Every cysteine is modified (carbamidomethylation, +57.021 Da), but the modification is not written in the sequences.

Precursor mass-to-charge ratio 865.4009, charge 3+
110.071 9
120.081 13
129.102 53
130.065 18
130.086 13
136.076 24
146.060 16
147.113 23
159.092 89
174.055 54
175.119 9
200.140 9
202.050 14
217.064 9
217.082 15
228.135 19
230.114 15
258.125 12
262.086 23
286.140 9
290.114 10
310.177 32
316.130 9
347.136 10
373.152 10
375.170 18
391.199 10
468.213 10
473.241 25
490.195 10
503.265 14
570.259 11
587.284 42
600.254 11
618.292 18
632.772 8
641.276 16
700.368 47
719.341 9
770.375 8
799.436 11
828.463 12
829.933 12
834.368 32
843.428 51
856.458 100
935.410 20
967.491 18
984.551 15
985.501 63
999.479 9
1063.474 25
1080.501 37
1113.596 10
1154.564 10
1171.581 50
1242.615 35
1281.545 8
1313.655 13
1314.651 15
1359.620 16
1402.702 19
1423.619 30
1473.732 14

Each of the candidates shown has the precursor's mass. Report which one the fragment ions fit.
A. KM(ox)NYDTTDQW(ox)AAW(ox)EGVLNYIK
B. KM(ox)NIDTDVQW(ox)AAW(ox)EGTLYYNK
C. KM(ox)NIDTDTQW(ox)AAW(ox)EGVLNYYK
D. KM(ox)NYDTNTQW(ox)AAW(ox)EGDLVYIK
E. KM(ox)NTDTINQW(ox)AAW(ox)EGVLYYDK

C: KM(ox)NIDTDTQW(ox)AAW(ox)EGVLNYYK.

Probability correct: 99%
Annotation: y1 147.113; y2 310.177; y3 473.241; y4 587.284; y5 700.368; y6 799.436; y7 856.458; y8 985.501; b4 503.265; b5 618.292; b6 719.341; b7 834.368; b8 935.410; b8 2+ 468.213; b9 1063.474; y1-H2O 129.102; y1-NH3 130.086; y4-NH3 570.259; y8-H2O 967.491; b2-H2O 258.125; b3-NH3 373.152; b7-CH4SO 770.375; b9-CH4SO 999.479; int NI-CO 200.140; int DT 217.082; int NI 228.135; int TQ 230.114; int M(ox)N 262.086; int EGV 286.140; int M(ox)NI 375.170; int LNY 391.199; int M(ox)NID 490.195; imm. Y 136.076; imm. W 159.092